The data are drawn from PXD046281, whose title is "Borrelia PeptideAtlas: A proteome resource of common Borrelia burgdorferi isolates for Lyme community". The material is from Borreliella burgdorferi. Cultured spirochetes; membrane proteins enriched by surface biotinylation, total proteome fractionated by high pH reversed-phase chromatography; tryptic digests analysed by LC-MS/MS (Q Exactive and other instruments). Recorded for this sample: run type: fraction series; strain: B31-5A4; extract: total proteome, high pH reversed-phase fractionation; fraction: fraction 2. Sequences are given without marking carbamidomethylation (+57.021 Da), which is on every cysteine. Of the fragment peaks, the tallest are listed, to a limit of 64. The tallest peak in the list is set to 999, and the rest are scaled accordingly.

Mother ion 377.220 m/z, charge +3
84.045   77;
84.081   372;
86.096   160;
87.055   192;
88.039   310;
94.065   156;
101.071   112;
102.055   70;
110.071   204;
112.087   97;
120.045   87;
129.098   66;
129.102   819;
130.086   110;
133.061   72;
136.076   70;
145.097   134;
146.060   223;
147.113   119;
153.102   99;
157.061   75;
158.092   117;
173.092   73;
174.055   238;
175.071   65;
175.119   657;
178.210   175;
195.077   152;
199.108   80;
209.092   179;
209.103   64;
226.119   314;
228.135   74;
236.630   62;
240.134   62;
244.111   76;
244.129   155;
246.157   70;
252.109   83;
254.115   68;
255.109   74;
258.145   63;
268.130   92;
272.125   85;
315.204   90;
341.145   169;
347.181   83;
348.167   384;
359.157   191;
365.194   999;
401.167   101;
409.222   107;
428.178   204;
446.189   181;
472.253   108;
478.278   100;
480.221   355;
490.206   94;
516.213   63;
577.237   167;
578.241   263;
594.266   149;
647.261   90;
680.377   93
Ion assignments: none
Candidates, best first: not identified